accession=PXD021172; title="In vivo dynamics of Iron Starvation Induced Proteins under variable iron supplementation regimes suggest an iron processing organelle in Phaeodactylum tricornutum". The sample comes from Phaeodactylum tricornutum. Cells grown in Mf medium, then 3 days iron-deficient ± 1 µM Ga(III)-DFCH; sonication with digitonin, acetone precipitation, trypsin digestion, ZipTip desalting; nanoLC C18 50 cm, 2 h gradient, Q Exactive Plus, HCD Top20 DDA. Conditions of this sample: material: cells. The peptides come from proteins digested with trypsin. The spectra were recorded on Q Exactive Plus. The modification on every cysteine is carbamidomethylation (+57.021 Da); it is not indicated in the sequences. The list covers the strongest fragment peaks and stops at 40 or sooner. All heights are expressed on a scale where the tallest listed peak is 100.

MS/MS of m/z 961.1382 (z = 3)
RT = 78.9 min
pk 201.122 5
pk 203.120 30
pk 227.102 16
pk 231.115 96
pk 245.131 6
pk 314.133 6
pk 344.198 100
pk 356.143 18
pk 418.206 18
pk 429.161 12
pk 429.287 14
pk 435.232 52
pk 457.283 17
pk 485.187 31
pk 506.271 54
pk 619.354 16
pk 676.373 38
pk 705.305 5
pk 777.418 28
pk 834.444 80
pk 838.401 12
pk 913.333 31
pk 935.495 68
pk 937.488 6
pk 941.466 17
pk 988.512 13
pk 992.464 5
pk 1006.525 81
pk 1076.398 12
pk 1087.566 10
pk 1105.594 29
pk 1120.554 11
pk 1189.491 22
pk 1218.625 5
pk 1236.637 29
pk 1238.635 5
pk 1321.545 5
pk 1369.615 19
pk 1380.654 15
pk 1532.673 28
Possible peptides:
* VMLLPEEEPDTDYIMVATGTGIAPYR (confident)
PTMs: none
Elemental formula: C128H201N29O42S2
Theoretical neutral mass: 2880.3925 Da
Precursor mass error: +0.1 ppm
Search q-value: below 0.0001
Protein's organism: Phaeodactylum tricornutum
Order not shown by the fragments: V1-M2, P5-E8, P9-D12, P24-R26
Assigned peaks:
pk 201.122 5 [?]
pk 203.120 30 [a2]
pk 227.102 16 [int. PE]
pk 231.115 96 [b2]
pk 245.131 6 [int. ML]
pk 314.133 6 [int. PDT]
pk 344.198 100 [b3]
pk 356.143 18 [int. PEE]
pk 418.206 18 [y3-NH3]
pk 429.161 12 [int. PDTD]
pk 429.287 14 [a4]
pk 435.232 52 [y3]
pk 457.283 17 [b4]
pk 485.187 31 [int. PEEE]
pk 506.271 54 [y4]
pk 619.354 16 [y5]
pk 676.373 38 [y6]
pk 705.305 5 [int. PDTDYI]
pk 777.418 28 [y7]
pk 834.444 80 [y8]
pk 838.401 12 [?]
pk 913.333 31 [?]
pk 935.495 68 [y9]
pk 937.488 6 [?]
pk 941.466 17 [b8]
pk 988.512 13 [y10-H2O]
pk 992.464 5 [?]
pk 1006.525 81 [y10]
pk 1076.398 12 [?]
pk 1087.566 10 [?]
pk 1105.594 29 [y11]
pk 1120.554 11 [?]
pk 1189.491 22 [?]
pk 1218.625 5 [y12-H2O]
pk 1236.637 29 [y12]
pk 1238.635 5 [?]
pk 1321.545 5 [?]
pk 1369.615 19 [b12]
pk 1380.654 15 [?]
pk 1532.673 28 [b13]